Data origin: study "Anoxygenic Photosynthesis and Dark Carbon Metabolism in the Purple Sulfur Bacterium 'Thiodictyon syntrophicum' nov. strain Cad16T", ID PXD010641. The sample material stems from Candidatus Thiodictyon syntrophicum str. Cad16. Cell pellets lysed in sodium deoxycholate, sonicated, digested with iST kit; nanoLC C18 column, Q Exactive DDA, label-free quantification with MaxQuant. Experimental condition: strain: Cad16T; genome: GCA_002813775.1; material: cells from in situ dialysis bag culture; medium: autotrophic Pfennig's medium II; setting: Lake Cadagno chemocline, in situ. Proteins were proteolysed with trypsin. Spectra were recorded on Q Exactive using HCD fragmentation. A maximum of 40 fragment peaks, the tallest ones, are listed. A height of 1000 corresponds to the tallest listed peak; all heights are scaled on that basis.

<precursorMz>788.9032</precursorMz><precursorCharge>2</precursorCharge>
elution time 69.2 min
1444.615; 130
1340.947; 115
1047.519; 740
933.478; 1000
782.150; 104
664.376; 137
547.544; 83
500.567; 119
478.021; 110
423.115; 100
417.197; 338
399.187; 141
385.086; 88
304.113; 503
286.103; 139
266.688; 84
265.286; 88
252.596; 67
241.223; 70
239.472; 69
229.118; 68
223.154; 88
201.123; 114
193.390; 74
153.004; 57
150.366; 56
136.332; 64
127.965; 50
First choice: TSDLINPGDTIQFR
Match confidence: 0.90
Modifications: none | Calculated monoisotopic mass: 1575.7893 Da | Precursor mass error: +1.6 ppm | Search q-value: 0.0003 | Source protein: PEP-CTERM protein-sorting domain-containing protein (THSYN_27765, A0A2K8UFU5) | Position in protein: 101-114 | Precursor neutral mass: 1575.792 Da
Peaks accounted for: 201.123 (internal DL-CO), 229.118 (internal DL), 286.103 (b3-H2O), 304.113 (b3), 399.187 (b4-H2O), 417.197 (b4), 664.376 (y5), 933.478 (y8), 1047.519 (y9)